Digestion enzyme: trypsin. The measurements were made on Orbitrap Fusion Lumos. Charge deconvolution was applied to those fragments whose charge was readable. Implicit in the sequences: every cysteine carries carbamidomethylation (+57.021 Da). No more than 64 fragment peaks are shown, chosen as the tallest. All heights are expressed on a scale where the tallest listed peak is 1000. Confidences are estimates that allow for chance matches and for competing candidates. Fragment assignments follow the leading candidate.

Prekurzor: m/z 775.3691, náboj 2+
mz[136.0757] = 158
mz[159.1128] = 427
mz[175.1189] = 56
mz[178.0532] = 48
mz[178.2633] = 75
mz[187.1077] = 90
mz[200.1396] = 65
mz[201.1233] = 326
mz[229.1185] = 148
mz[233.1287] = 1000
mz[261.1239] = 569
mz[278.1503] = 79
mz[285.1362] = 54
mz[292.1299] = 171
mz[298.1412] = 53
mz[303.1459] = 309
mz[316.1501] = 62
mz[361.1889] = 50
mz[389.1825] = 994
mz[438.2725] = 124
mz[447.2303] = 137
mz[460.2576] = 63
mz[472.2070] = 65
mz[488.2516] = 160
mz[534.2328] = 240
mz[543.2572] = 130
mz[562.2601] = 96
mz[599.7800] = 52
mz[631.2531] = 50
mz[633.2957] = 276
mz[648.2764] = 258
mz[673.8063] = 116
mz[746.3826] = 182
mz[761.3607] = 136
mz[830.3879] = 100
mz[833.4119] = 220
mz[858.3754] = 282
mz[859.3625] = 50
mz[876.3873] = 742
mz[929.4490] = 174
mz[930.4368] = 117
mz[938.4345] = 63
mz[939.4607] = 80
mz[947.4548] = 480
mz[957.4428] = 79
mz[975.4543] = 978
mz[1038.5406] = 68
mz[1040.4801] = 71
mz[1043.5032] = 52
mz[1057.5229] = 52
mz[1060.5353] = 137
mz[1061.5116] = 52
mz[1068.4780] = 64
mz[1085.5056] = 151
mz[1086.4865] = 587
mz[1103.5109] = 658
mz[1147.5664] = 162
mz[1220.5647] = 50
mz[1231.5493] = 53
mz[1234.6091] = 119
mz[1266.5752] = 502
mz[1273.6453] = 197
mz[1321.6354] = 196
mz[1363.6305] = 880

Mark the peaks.
ion	m/z
y1	175.1189
y4	447.2303
y5	562.2601
y6	633.2957
y7	746.3826
y8	833.4119
y9	947.4548
y10	1060.5353
y11	1147.5664
y12	1234.6091
y13	1321.6354
b2	229.1185
b3	316.1501
b11	1103.5109
y9-H2O	929.4490
y9-NH3	930.4368
y10-NH3	1043.5032
b3-H2O	298.1412
b5-H2O	472.2070
b11-H2O	1085.5056
b11-NH3	1086.4865
a2	201.1233

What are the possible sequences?
DISSSLNSLADSNAR
ID confidence: strong, 90%
Next best: none found

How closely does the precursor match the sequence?
Referenced to the computed m/z of 775.3763, the error is -9.2 ppm.

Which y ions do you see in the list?
y1, y4, y5, y6, y7, y8, y9, y10, y11, y12 and y13.

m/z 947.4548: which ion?
m/z 947.4548, ion y9, the last 9 residues (NSLADSNAR), charge 1+.

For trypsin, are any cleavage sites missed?
None were missed.